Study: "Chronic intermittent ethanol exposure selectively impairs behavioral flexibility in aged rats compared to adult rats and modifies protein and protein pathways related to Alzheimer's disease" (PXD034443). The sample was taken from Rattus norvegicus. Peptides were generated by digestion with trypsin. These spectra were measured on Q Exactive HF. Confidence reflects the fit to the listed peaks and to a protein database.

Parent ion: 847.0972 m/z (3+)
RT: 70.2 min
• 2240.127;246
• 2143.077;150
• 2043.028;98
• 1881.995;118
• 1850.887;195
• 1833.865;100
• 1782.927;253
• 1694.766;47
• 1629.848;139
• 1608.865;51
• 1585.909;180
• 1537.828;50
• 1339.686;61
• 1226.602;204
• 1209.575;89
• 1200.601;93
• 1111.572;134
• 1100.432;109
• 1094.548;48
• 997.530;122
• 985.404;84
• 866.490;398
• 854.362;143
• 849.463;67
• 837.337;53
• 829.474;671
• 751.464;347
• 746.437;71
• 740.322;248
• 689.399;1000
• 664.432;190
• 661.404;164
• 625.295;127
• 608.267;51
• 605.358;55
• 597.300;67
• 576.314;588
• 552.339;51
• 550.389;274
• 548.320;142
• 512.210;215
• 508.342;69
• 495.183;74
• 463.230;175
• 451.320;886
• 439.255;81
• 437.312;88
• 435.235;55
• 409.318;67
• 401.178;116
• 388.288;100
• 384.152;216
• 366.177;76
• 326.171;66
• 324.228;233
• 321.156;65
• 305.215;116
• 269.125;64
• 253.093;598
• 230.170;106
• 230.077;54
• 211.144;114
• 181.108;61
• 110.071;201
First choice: HDPLLIPGNDQIDNMDSNVK[TMTpro] (near certain, 99%)
PTMs: a TMTpro tag on K20 | Elemental formula: C102[13C]7H176N28[15N]2O37S | Error: -0.4 ppm | Explained intensity: 67% | Bond coverage: 13 of 19 | Protein match: Calcium-activated potassium channel subunit alpha-1 (Kcnma1, Q62976) | Residues: 735-754
Fragment matches:
- b(6), 689.399
- y(1), 451.320
- b(2), 253.093
- b(5), 576.314
- y(5), 866.490
- y(4), 751.464
- y(2), 550.389
- int(PLL), 324.228
- int(PGND), 384.152
- int(PGNDQ), 512.210
- y(8), 1226.602
- imm. H, 110.071
- y(14), 1850.887
- y(3), 664.432
- b(4), 463.230
- a(6), 661.404
- a(5), 548.320
- y(7), 1111.572
- int(PGNDQI), 625.295
- y(6), 997.530
- tag ion, 305.215
- int(PL), 211.144
- y(14)-NH3, 1833.865
- b(11), 1200.601
- y(8)-NH3, 1209.575
- int(PLLI), 437.312
- int(DPLL), 439.255
- y(5)-NH3, 849.463
- int(DPL), 326.171
- int(PGN), 269.125
- y(9), 1339.686
- a(4), 435.235
- int(ND), 230.077
- y(7)-NH3, 1094.548